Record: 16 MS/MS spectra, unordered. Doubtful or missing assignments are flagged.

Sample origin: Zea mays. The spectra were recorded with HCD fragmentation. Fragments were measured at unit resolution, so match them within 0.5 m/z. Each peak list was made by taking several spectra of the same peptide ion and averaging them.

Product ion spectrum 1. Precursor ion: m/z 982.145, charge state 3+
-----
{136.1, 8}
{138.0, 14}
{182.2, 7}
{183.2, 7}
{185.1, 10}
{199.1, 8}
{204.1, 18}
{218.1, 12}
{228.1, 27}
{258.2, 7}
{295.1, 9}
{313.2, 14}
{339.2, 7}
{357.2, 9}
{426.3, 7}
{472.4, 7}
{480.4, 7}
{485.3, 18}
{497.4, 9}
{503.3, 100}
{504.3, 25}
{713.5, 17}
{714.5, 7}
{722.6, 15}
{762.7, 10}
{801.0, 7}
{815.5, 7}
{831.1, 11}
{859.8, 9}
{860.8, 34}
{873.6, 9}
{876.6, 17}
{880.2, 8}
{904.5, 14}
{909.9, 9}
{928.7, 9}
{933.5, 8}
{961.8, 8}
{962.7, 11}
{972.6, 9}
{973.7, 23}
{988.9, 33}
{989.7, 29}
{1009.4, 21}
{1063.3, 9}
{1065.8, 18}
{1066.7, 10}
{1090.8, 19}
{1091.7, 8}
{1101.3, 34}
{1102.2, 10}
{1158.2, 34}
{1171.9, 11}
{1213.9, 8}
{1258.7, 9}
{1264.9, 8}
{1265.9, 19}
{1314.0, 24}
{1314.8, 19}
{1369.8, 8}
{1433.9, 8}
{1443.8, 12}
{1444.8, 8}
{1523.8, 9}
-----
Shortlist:
  GC[+57.0215]TPSQLALAWVHHQGNDVC[+57.0215]PIPGTTK (prob. 99%)
Elemental formula: C127H198N38O39S2 | Calculated monoisotopic mass: 2943.4120 Da | Matched intensity: 40%
Identified fragments:
- y7, 713.5
- y7++, 357.2
- y8, 873.6
- y9, 972.6
- y12, 1258.7
- y14, 1523.8
- y14++, 762.7
- y15++, 831.1
- y17++, 973.7
- y18++, 1009.4
- y19++, 1065.8
- y20++, 1101.3
- y24++, 1314.0
- y25+++, 909.9
- b2, 218.1
- b8, 815.5
- b9, 928.7
- y13-NH3, 1369.8
- y5-H2O or b5-H2O, 485.3
- y5 or b5, 503.3
- y7 iso1, 714.5

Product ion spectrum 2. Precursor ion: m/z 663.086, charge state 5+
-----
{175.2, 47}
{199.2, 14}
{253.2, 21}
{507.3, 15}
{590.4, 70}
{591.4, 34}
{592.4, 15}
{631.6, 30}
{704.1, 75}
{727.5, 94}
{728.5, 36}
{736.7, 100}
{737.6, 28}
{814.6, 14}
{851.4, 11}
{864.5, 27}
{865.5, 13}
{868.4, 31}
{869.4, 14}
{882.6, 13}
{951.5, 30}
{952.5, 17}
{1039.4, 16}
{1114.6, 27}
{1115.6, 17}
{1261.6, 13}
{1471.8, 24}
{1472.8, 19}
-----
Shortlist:
  GGYSC[+57.0215]NNDMGFLGSAGHDPLFYSHHSNVDR (prob. 90%)
Elemental formula: C141H199N43O47S2 | Calculated monoisotopic mass: 3310.3945 Da | Matched intensity: 88%
Identified fragments:
- y1, 175.2
- y5, 590.4
- y6, 727.5
- y7, 864.5
- y8, 951.5
- y9, 1114.6
- y10, 1261.6
- y10++, 631.6
- y12, 1471.8
- y12++, 736.7
- y19+++, 704.1
- b8, 868.4
- b5-H2O, 507.3
- b8-NH3, 851.4
- b10-NH3, 1039.4
- y5 iso1, 591.4
- y6 iso1, 728.5
- y7 iso1, 865.5
- b8 iso1, 869.4
- y8 iso1, 952.5
- y9 iso1, 1115.6
- y12 iso1, 1472.8

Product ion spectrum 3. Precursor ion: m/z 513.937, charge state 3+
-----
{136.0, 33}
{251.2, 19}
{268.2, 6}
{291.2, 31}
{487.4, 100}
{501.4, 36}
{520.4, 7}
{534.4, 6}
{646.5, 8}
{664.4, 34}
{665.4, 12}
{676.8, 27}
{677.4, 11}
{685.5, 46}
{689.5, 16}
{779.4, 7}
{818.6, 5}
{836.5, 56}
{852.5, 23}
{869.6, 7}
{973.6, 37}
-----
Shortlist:
  GLWPLHGDYPLGSK (prob. 99%)
Elemental formula: C73H106N18O19 | Calculated monoisotopic mass: 1538.7882 Da | Matched intensity: 87%
Identified fragments:
- y3, 291.2
- y5, 501.4
- y5++, 251.2
- y6, 664.4
- y7, 779.4
- y8, 836.5
- y9, 973.6
- y9++, 487.4
- y12++, 685.5
- b9++, 520.4
- y6-H2O, 646.5
- y8-H2O, 818.6
- y12-NH3++ or y12-H2O++, 676.8
- imm. Y, 136.0
- y6 iso1, 665.4

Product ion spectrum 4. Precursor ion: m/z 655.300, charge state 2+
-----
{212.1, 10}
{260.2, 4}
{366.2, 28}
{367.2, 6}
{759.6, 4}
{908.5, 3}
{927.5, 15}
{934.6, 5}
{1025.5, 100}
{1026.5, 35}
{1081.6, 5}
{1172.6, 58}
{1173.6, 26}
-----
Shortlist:
  HFVC[+57.0215]NLC[+57.0215]GFR (prob. 60%)
  other (prob. 40%)
Identified fragments:
- y8, 1025.5
- y9, 1172.6
- y7-H2O, 908.5
- b3-H2O, 366.2
- b3-H2O iso1, 367.2
- y8 iso1, 1026.5
- y9 iso1, 1173.6

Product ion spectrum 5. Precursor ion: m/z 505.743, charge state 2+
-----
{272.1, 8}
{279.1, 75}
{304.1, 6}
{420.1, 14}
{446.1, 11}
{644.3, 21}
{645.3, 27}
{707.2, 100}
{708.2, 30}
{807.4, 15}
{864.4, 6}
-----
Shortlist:
  GFVSEAESGK (prob. 90%)
Elemental formula: C43H67N11O17 | Calculated monoisotopic mass: 1009.4716 Da | Matched intensity: 54%
Identified fragments:
- y4, 420.1
- y7, 707.2
- b3, 304.1
- b8, 807.4
- b9, 864.4
- y7 iso1, 708.2

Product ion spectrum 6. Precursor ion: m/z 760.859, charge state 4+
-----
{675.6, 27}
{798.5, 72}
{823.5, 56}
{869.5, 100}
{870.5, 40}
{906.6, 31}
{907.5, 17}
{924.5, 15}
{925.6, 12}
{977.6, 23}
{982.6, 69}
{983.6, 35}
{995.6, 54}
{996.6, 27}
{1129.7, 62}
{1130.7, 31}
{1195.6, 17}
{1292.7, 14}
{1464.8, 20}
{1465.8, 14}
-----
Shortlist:
  FEGHVGPVTAMSFSEN[+0.9840]GYFLATAAHDGVK (prob. 90%)
Elemental formula: C137H198N34O43S | Calculated monoisotopic mass: 3039.4073 Da | Matched intensity: 98%
Identified fragments:
- y8, 798.5
- y9, 869.5
- y10, 982.6
- y11, 1129.7
- y12, 1292.7
- y13++, 675.6
- y14, 1464.8
- b8, 823.5
- b9, 924.5
- b10, 995.6
- b9-H2O, 906.6
- b10-H2O, 977.6
- b12-H2O, 1195.6
- y9 iso1, 870.5
- b9-H2O iso1, 907.5
- y10 iso1, 983.6
- b10 iso1, 996.6
- y11 iso1, 1130.7
- y14 iso1, 1465.8

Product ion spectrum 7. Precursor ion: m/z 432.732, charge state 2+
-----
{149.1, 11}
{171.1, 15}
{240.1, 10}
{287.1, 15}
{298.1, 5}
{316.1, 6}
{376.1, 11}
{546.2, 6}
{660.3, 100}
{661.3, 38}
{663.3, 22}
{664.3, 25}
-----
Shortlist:
  GFVGVTER (prob. 60%)
  other (prob. 40%)
Identified fragments:
- y6, 660.3
- y2-NH3 or b3-NH3, 287.1
- y6 iso1, 661.3

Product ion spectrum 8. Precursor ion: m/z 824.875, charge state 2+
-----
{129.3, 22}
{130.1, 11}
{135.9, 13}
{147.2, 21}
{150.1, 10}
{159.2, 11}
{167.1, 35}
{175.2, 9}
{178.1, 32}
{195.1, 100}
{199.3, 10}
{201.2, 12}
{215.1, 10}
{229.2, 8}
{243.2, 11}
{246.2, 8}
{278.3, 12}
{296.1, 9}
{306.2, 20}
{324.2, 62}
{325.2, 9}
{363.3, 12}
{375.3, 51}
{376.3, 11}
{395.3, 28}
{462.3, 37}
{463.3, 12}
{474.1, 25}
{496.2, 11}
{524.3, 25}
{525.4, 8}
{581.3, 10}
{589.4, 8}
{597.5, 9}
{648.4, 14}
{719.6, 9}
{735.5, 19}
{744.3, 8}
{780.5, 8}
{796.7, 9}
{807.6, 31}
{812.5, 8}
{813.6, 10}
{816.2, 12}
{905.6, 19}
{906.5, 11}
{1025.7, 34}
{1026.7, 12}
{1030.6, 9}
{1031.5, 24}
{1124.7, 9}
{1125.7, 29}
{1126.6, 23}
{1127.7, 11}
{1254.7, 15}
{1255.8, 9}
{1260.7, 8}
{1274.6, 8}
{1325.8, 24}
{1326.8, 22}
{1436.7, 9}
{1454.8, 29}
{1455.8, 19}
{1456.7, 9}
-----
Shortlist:
  GHEAEGYGLSWSPMK (prob. 99%)
Elemental formula: C73H105N19O23S | Calculated monoisotopic mass: 1647.7351 Da | Matched intensity: 64%
Identified fragments:
- y1, 147.2
- y2, 278.3
- y3, 375.3
- y4, 462.3
- y5, 648.4
- y6, 735.5
- y8, 905.6
- y10, 1125.7
- y11, 1254.7
- y12, 1325.8
- y13, 1454.8
- y14++, 796.7
- b2, 195.1
- b3, 324.2
- b4, 395.3
- b5, 524.3
- b6, 581.3
- b7, 744.3
- b12, 1274.6
- y13-H2O, 1436.7
- b3-H2O, 306.2
- a2, 167.1
- a5, 496.2
- p-H2O++, 816.2
- imm. W, 159.2
- y3 iso1, 376.3
- y4 iso1, 463.3
- b5 iso1, 525.4
- y8 iso1, 906.5
- y10 iso1, 1126.6
- y11 iso1, 1255.8
- y12 iso1, 1326.8
- y13 iso1, 1455.8

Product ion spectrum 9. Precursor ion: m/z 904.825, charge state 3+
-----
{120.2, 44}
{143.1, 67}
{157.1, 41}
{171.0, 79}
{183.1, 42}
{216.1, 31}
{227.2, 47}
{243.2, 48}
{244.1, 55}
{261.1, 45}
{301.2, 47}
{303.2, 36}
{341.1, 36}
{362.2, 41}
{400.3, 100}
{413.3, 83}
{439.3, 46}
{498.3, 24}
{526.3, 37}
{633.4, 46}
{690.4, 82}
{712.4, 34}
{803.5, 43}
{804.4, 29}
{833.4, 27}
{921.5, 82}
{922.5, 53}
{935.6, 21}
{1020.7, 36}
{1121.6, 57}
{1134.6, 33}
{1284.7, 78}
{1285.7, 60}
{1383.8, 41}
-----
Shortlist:
  GTGLGAEIIGTFVLVYTVFSATDPKR (prob. 90%)
Elemental formula: C125H198N30O37 | Calculated monoisotopic mass: 2711.4534 Da | Matched intensity: 39%
Identified fragments:
- y2, 303.2
- y3, 400.3
- y8, 921.5
- y9, 1020.7
- y10, 1121.6
- y11, 1284.7
- y12, 1383.8
- y23+++, 833.4
- b3, 216.1
- y1-H2O, 157.1
- y4-NH3, 498.3
- imm. F, 120.2
- y11 iso1, 1285.7

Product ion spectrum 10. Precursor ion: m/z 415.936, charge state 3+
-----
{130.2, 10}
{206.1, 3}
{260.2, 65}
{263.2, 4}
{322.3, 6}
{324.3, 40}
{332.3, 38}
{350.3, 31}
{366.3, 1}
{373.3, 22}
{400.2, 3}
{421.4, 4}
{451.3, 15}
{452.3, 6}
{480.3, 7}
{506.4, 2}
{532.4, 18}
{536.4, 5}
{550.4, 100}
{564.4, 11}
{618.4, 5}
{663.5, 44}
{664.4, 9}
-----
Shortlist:
  HVIEALLPLLK (prob. 99%)
Elemental formula: C60H104N14O14 | Calculated monoisotopic mass: 1244.7856 Da | Matched intensity: 80%
Identified fragments:
- y2, 260.2
- y3, 373.3
- b3, 350.3
- b6, 663.5
- y1-NH3, 130.2
- b5-H2O, 532.4
- a3, 322.3
- a4, 451.3
- b6++ or b3-H2O, 332.3
- b5 or b10++, 550.4
- b6 iso1, 664.4

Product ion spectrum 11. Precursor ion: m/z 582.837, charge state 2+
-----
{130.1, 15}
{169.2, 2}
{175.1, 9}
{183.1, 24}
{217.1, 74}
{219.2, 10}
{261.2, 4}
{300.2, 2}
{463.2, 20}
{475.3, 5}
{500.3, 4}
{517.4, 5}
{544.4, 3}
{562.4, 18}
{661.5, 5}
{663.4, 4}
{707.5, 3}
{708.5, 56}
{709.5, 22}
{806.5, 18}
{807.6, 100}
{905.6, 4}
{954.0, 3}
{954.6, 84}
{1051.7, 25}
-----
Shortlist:
  IPFVSDFLVK (prob. 99%)
Elemental formula: C58H89N11O14 | Calculated monoisotopic mass: 1163.6590 Da | Matched intensity: 68%
Identified fragments:
- y6, 708.5
- y7, 807.6
- y8, 954.6
- y9, 1051.7
- b5, 544.4
- b7, 806.5
- y1-NH3, 130.1
- y9-H2O++, 517.4
- a2, 183.1
- y6 iso1, 709.5

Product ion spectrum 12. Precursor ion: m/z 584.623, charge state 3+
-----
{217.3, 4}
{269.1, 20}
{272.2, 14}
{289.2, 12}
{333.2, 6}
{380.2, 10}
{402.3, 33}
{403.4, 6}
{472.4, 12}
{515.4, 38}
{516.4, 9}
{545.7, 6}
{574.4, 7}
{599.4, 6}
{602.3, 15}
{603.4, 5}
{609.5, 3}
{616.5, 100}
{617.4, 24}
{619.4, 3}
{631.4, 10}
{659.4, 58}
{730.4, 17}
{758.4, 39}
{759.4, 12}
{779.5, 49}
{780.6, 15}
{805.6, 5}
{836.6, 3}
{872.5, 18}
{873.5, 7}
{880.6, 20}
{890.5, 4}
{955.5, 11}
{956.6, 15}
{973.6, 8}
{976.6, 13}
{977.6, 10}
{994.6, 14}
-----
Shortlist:
  HMEGFGVNTYTLINR (prob. 99%)
Elemental formula: C77H118N22O23S | Calculated monoisotopic mass: 1750.8461 Da | Matched intensity: 87%
Identified fragments:
- y2, 289.2
- y3, 402.3
- y4, 515.4
- y5, 616.5
- y6, 779.5
- y7, 880.6
- y8, 994.6
- b2, 269.1
- b5, 602.3
- b6, 659.4
- b7, 758.4
- b8, 872.5
- b9, 973.6
- b11++, 619.4
- y2-NH3, 272.2
- y5-NH3, 599.4
- y8-H2O, 976.6
- b9-H2O, 955.5
- a5, 574.4
- a6, 631.4
- y3 iso1, 403.4
- y4 iso1, 516.4
- b5 iso1, 603.4
- y5 iso1, 617.4
- b7 iso1, 759.4
- y6 iso1, 780.6
- b8 iso1, 873.5
- y8-H2O iso1, 977.6

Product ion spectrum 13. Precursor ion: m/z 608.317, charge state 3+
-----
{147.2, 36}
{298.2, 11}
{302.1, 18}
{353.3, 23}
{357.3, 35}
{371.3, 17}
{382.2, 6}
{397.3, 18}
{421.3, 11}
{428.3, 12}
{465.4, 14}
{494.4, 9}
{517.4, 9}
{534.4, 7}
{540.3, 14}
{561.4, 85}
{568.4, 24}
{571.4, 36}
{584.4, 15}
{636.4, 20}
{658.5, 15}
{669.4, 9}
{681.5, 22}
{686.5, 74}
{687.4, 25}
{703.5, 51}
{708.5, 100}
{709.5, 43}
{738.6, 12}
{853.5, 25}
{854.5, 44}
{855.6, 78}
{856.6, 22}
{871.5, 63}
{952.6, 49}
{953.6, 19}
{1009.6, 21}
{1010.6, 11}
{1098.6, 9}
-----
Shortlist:
  KLEEADQGPFFGFLPK (prob. 99%)
Elemental formula: C87H127N19O24 | Calculated monoisotopic mass: 1821.9301 Da | Matched intensity: 73%
Identified fragments:
- y1, 147.2
- y3, 357.3
- y5, 561.4
- y6, 708.5
- y7, 855.6
- y7++, 428.3
- y8, 952.6
- y9, 1009.6
- b3, 371.3
- b5, 571.4
- b6, 686.5
- b8, 871.5
- b3-H2O, 353.3
- b6-NH3, 669.4
- b8-H2O, 853.5
- b10-NH3, 1098.6
- a6, 658.5
- b6 iso1, 687.4
- y6 iso1, 709.5
- y7 iso1, 856.6
- y8 iso1, 953.6
- y9 iso1, 1010.6

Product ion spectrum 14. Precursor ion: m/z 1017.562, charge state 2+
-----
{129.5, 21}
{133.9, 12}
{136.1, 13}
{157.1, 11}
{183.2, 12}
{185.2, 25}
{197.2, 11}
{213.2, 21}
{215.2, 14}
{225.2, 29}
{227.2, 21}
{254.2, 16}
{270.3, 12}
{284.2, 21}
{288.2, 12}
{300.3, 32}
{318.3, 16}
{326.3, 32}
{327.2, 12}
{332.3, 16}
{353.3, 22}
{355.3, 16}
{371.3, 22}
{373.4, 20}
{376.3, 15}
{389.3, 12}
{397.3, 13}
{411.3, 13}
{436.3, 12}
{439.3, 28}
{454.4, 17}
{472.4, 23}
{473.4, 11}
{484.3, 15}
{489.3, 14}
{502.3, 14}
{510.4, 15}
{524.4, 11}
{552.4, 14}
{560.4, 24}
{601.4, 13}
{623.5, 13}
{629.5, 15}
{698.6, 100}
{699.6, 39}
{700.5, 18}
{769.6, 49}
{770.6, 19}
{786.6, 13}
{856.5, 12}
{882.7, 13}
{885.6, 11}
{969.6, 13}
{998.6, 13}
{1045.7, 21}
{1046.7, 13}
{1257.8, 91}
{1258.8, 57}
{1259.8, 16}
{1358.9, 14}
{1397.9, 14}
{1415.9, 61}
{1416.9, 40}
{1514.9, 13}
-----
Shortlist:
  LAFSTVGTPDYIAPEVLLK (prob. 99%)
Elemental formula: C96H152N20O28 | Calculated monoisotopic mass: 2033.1085 Da | Matched intensity: 54%
Identified fragments:
- y3, 373.4
- y4, 472.4
- y6, 698.6
- y7, 769.6
- y8, 882.7
- y9, 1045.7
- y11, 1257.8
- y11++, 629.5
- y12, 1358.9
- y13, 1415.9
- y14, 1514.9
- b2, 185.2
- b3, 332.3
- y3-H2O, 355.3
- y4-H2O, 454.4
- y13-H2O, 1397.9
- b5-H2O, 502.3
- b9-H2O, 856.5
- a2, 157.1
- b6-H2O or y5, 601.4
- imm. Y, 136.1
- y6 iso1, 699.6
- y7 iso1, 770.6
- y9 iso1, 1046.7
- y11 iso1, 1258.8
- y13 iso1, 1416.9

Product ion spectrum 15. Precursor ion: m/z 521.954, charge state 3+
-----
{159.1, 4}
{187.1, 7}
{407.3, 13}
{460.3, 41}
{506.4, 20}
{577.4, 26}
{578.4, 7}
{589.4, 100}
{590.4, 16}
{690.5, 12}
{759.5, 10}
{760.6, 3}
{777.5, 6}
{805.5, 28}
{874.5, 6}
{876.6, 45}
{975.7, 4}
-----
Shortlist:
  GLVHVAIDAVEDAVR (prob. 99%)
Elemental formula: C68H114N20O22 | Calculated monoisotopic mass: 1562.8417 Da | Matched intensity: 97%
Identified fragments:
- y4, 460.3
- y5, 589.4
- y7, 759.5
- y8, 874.5
- b4, 407.3
- b5, 506.4
- b6, 577.4
- b7, 690.5
- b8, 805.5
- b9, 876.6
- b10, 975.7
- a8, 777.5
- b6 iso1, 578.4
- y5 iso1, 590.4
- y7 iso1, 760.6

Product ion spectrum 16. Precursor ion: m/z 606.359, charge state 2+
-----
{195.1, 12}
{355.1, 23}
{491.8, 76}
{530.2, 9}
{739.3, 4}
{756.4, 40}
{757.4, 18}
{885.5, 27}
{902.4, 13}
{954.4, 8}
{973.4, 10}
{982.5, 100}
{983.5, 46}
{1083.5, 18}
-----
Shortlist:
  KTPEQVVAIAR (prob. 90%)
Elemental formula: C53H94N16O16 | Calculated monoisotopic mass: 1210.7034 Da | Matched intensity: 82%
Identified fragments:
- y7, 756.4
- y8, 885.5
- y9, 982.5
- y9++, 491.8
- y10, 1083.5
- y7-NH3, 739.3
- y7 iso1, 757.4
- y9 iso1, 983.5